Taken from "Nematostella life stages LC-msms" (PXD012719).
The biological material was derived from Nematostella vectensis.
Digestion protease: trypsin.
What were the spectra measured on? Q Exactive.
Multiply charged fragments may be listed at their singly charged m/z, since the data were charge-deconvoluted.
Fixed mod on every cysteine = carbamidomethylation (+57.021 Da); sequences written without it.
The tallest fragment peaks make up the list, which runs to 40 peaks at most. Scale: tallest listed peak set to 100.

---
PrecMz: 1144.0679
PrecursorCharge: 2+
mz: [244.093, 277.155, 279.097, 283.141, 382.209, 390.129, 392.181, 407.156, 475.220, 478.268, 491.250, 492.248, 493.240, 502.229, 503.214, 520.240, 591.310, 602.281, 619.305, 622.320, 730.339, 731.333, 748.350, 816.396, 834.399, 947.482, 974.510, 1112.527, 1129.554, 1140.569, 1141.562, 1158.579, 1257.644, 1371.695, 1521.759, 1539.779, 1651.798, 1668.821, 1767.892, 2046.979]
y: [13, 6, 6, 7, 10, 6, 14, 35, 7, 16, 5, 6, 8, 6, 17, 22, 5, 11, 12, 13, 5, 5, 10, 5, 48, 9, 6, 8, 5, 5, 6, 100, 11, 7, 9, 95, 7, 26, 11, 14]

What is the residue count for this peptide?
The peptide is 21 residues long.

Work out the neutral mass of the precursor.
The m/z less the proton mass (1.00728), all multiplied by 2, is 2286.121 Da.

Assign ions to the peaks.
478.27	y4
622.32	y6 +GS
834.40	y8 +PD
947.48	y9 +L
1158.58	y11 +PN
1257.64	y12 +V
1371.70	y13 +N
1539.78	y15 +PA
1668.82	y16 +E
1767.89	y17 +V
244.09	b2 +QD
407.16	b3 +Y
520.24	b4 +L
619.31	b5 +V
748.35	b6 +E
1129.55	b10
277.16	y2-NH3
816.40	y8-H2O
1140.57	y11-H2O
1141.56	y11-NH3
1521.76	y15-H2O
1651.80	y16-NH3
390.13	b3-NH3
502.23	b4-H2O
503.21	b4-NH3
602.28	b5-NH3
730.34	b6-H2O
1112.53	b10-NH3
492.25	a4
591.31	a5
279.10	int DY
283.14	int PAN
382.21	int PANV
392.18	int DYL
491.25	int DYLV

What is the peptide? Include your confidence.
{"QDYLVEPANVPNLPDGSPSFK": "high, 99%"}

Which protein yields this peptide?
RRM domain-containing protein (NEMVEDRAFT_v1g244049, A7SAW4), residues 378 to 398.

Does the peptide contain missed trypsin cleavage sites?
The peptide contains none.